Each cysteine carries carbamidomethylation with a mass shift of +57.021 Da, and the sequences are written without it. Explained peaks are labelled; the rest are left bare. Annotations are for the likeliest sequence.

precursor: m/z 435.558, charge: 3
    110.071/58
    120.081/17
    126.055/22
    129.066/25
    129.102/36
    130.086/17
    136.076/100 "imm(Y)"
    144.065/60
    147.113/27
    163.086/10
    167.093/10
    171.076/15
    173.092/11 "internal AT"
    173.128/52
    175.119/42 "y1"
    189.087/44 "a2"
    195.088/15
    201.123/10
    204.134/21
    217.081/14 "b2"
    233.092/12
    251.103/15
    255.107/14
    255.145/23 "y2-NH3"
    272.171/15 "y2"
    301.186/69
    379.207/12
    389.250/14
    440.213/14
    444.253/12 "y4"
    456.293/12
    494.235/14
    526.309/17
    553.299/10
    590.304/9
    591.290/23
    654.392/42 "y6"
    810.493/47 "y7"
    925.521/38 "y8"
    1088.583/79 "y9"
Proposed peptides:
1) DTYDRPLATPR (99%)
Modified residues: none
Calculated monoisotopic mass: 1303.6521 Da
Explained intensity: 42%
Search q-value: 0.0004
Protein: Uncharacterized protein LOC118273163 isoform X1 (LOC118273163, A0A9R0EMX9)
Observed mass: 1303.652 Da
Residues whose order the peaks leave open: D1-T2, P6-L7, A8-T9

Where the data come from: The study covers Spodoptera frugiperda and Trichoplusia ni. Sample details: strain: Sf21; material: cells; extract: tryptic peptides, high pH reversed-phase prefractionated; method: MaxQuant Andromeda peak list, HCD FTMS. The protease here was trypsin. Processing: isotope clusters collapsed and converted to charge 1; other peaks left as measured.